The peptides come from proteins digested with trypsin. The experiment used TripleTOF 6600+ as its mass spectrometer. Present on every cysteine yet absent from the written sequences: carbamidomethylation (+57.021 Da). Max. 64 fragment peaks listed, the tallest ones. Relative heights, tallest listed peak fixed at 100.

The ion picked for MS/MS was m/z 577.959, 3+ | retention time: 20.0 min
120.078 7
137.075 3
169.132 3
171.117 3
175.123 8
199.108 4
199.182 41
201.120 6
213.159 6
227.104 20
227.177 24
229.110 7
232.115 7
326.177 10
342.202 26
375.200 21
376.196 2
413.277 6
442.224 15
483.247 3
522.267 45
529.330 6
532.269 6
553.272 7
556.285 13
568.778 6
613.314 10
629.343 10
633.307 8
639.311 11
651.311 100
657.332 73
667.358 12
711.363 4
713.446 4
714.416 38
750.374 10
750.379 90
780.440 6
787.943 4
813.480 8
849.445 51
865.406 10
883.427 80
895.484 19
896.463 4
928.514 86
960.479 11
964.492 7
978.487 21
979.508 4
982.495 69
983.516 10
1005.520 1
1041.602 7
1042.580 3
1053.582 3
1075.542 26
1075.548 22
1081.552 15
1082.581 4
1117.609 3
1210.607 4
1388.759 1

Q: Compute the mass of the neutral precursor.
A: 1730.855 Da. Working: subtract the proton mass 1.00728 from the m/z, then multiply by 3.

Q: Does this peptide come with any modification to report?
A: No modifications to list.

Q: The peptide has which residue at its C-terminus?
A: R = arginine.

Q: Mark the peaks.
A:
y5	651.311
y6	750.379
b8	883.427
b6	657.332
b9	982.495
y7	849.445
y4	522.267
y9	1075.542
y8	978.487
y3	375.200
PE internal	227.104
b5	556.285
y8-H2O	960.479
b9-H2O	964.492
TP internal	199.108
b11	1210.607

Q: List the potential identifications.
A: GRLDNTPEVVEFAER
Assignment confidence: high
Probably co-isolated: LIDVANPITAK [z=2] - b2 227.177, b3 342.202, y7 714.416, y8 813.480, y9 928.514